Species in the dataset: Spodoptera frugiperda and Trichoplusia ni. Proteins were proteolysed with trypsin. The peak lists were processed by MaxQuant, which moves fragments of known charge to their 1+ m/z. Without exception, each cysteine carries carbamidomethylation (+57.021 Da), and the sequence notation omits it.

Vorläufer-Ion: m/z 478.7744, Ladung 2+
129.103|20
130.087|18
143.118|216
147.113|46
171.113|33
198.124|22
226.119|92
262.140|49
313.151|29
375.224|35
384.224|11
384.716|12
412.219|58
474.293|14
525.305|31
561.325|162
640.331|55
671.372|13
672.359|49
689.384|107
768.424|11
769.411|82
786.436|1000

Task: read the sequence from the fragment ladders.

Given a precursor m/z of 478.7744 and a charge of 2+, the neutral mass equals 955.534 Da.

Reading from the C-terminal end, the y series starts at water plus a proton (19.018):
y1 147.113: +128.095 = K
y2 262.140: +115.027 = D
y3 375.224: +113.084 = L/I
y4 474.293: +99.069 = V
y5 561.325: +87.032 = S
y6 689.384: +128.059 = Q
y7 786.436: +97.052 = P
From the last y ion to the intact peptide (MH+): 170.11 = perhaps A + V, or G + L/I (order unknown)

These steps get as far as [170.11]PQSVLDK, leaving the gaps open. L stands for leucine or isoleucine, which have the same mass.

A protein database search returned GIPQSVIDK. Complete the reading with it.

- GI: calculated 170.106, observed 170.11
Whole peptide: calculated 955.534 Da, measured 955.534.

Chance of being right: 0.99
What each peak is: 147.113 y1; 262.140 y2; 375.224 y3; 474.293 y4; 561.325 y5; 689.384 y6; 786.436 y7; 171.113 b2; 129.103 y1-H2O; 130.087 y1-NH3; 671.372 y6-H2O; 672.359 y6-NH3; 768.424 y7-H2O; 769.411 y7-NH3; 384.716 y7-H2O^2; 143.118 a2; 198.124 PQ-CO internal; 226.119 PQ internal; 313.151 PQS internal; 412.219 PQSV internal; 525.305 PQSVI internal; 640.331 PQSVID internal